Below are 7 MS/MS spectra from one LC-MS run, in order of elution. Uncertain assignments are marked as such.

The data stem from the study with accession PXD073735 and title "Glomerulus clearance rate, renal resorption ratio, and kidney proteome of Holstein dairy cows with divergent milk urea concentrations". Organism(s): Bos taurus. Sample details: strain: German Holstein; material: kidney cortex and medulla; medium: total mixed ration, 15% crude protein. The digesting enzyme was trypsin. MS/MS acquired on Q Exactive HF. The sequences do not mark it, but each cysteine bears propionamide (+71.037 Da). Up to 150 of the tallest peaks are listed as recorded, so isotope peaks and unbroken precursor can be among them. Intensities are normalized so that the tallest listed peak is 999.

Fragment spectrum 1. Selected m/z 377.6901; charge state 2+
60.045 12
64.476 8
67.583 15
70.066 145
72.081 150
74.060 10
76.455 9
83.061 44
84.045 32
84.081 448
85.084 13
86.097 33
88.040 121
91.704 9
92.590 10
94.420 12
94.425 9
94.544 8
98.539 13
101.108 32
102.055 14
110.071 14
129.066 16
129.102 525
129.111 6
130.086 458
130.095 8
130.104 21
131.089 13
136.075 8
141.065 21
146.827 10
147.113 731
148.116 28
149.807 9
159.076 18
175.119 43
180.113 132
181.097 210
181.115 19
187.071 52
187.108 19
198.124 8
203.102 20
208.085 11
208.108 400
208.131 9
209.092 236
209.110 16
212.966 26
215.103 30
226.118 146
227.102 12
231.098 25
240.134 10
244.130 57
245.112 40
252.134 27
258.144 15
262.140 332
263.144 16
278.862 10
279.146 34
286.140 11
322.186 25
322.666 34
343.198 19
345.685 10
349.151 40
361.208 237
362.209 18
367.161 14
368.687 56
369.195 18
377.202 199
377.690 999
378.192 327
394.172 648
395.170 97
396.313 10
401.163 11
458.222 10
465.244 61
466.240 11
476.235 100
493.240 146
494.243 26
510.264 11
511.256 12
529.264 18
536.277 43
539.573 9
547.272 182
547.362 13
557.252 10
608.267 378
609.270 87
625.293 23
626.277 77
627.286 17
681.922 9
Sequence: unassigned

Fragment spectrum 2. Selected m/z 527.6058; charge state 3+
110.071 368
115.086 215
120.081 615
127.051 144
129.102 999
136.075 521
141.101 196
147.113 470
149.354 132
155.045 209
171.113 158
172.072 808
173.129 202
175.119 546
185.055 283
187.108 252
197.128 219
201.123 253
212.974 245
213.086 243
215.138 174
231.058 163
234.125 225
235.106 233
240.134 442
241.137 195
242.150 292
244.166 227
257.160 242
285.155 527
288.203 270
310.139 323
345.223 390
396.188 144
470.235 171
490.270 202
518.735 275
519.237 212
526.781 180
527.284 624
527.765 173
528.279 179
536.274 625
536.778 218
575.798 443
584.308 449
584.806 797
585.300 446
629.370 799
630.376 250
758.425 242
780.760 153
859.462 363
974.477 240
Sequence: GNIQPPN(deam)TEGNIGIR (confidence 95%)
Intensity explained: 45%
Peak identities:
- 155.045: b2-17
- 171.113: int(IG)
- 172.072: b2
- 175.119: y1
- 213.086: int(PN(deam))
- 242.150: int(IQ)
- 257.160: a3
- 285.155: b3
- 288.203: y2
- 310.139: int(PPN(deam))
- 345.223: y3
- 396.188: b4-17
- 536.274: y10(2+)
- 536.778: y10(2+) iso1
- 575.798: y11-18(2+)
- 584.806: y11(2+)
- 629.370: y6
- 630.376: y6 iso1
- 758.425: y7
- 859.462: y8
- 974.477: y9

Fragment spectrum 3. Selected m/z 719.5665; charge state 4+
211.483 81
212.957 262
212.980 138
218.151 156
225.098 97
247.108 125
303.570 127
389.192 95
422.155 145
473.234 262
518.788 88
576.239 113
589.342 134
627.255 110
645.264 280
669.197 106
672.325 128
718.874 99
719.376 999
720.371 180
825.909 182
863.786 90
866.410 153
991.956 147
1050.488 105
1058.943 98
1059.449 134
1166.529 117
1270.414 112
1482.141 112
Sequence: none found

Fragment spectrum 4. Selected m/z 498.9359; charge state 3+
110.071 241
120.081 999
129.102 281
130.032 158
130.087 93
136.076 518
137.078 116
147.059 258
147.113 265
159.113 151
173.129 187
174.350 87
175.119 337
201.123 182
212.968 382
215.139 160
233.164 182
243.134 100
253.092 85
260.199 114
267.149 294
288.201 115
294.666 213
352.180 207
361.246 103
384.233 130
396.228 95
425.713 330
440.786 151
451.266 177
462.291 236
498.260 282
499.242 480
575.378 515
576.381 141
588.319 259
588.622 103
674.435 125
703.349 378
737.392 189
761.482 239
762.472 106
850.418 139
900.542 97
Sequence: LEQSTCSVITTLK via the M+1 peak (confidence 99%)
Intensity explained: 24%
Peak identities:
- 129.102: y1-18
- 130.087: y1-17
- 147.113: y1
- 215.139: a2
- 243.134: b2
- 260.199: y2
- 361.246: y3
- 462.291: y4
- 575.378: y5
- 576.381: y5 iso1
- 674.435: y6
- 761.482: y7

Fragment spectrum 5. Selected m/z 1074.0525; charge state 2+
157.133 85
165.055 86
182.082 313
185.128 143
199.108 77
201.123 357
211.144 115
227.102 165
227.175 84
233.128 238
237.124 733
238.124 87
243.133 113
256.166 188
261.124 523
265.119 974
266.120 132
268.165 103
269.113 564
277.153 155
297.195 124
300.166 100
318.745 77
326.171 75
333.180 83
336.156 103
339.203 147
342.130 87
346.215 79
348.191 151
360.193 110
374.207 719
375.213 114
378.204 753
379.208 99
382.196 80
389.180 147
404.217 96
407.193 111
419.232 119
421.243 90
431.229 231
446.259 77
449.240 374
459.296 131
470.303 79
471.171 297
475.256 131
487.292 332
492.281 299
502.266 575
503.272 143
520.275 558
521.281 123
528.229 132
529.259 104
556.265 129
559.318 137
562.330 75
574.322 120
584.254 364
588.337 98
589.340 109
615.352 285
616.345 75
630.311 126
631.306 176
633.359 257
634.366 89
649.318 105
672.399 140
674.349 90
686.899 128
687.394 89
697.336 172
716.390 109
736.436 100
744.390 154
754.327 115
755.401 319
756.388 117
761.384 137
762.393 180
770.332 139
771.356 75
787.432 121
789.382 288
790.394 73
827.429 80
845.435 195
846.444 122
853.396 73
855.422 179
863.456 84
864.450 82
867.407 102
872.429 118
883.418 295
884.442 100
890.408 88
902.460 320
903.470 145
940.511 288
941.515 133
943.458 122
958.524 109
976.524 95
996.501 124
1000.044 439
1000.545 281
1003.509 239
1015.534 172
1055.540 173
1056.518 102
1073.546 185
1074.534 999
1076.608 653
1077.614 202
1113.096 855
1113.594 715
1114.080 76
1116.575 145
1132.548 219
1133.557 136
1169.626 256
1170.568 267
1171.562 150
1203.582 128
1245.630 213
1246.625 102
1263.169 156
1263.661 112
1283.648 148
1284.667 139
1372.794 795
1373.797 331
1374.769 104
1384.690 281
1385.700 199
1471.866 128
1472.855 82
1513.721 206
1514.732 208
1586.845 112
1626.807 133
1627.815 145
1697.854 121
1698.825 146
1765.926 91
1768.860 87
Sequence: KDGLQEQLEELTELEFPK via the M+1 peak (confidence 40%)
Peak identities:
- 227.102: b2-17
- 374.207: y3-17
- 375.213: y3-17 iso1
- 502.266: y4-18
- 503.272: y4-18 iso1
- 520.275: y4
- 521.281: y4 iso1
- 615.352: y5-18
- 633.359: y5
- 634.366: y5 iso1
- 674.349: y11(2+)
- 744.390: y6-18
- 762.393: y6
- 845.435: y7-18
- 846.444: y7-18 iso1
- 863.456: y7
- 943.458: b16-17(2+)
- 958.524: y8-18
- 976.524: y8
- 1073.546: prec(2+)
- 1170.568: b10
- 1171.562: b10 iso1
- 1283.648: b11
- 1384.690: b12
- 1385.700: b12 iso1
- 1513.721: b13
- 1514.732: b13 iso1
- 1626.807: b14
- 1627.815: b14 iso1

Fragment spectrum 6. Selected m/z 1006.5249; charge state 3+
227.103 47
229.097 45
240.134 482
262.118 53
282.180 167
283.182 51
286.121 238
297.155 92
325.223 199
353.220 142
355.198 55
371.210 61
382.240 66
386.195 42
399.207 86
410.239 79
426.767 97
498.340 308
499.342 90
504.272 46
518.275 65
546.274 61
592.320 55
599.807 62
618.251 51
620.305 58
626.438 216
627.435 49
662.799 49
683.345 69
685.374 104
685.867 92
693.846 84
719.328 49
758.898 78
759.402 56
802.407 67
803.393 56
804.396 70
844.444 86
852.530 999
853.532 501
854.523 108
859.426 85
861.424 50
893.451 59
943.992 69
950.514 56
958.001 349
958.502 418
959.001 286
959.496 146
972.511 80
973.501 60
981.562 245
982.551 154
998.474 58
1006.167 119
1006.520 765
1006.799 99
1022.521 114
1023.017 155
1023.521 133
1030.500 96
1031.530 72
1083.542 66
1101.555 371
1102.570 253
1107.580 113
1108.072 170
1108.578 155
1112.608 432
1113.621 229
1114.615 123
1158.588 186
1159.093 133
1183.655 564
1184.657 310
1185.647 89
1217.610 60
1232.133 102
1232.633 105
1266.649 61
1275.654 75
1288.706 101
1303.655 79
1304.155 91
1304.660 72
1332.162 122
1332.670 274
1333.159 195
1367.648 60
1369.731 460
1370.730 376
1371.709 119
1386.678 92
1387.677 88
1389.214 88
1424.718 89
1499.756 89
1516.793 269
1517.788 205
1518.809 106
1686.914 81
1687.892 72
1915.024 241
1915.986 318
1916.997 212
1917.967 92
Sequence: VFNPRIGMDALQIYPISQANANQRSGR via the M+1 peak (confidence 25%); VFNPRIGMDALQIYPISQAN(deam)ANQRSGR (confidence 5%)
Peak identities (best match):
- 386.195: y7-17(2+)
- 893.451: y16-17(2+)
- 973.501: y9
- 1022.521: b18(2+)
- 1023.017: b18(2+) iso1
- 1023.521: b18(2+) iso2
- 1030.500: b9
- 1083.542: b10-18
- 1101.555: b10
- 1915.986: b17
- 1916.997: b17 iso1

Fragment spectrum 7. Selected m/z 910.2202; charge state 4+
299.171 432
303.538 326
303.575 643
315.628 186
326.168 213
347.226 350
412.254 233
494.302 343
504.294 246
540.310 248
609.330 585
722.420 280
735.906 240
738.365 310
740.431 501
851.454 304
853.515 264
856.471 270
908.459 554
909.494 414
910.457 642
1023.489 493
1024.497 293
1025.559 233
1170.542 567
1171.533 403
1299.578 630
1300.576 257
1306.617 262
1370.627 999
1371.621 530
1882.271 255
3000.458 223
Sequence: LGQLQSIITATSANAELVLETLAEM(ox)DGLEDFLSK via the M+1 peak (confidence 90%)
Intensity explained: 66%
Peak identities:
- 299.171: b3
- 347.226: y3
- 412.254: b4
- 494.302: y4
- 540.310: b5
- 609.330: y5
- 722.420: b7-18
- 738.365: y6
- 740.431: b7
- 851.454: y7
- 853.515: b8
- 908.459: y8
- 1023.489: y9
- 1024.497: y9 iso1
- 1170.542: y10
- 1299.578: y11
- 1300.576: y11 iso1
- 1306.617: y24(2+)
- 1370.627: y12
- 1371.621: y12 iso1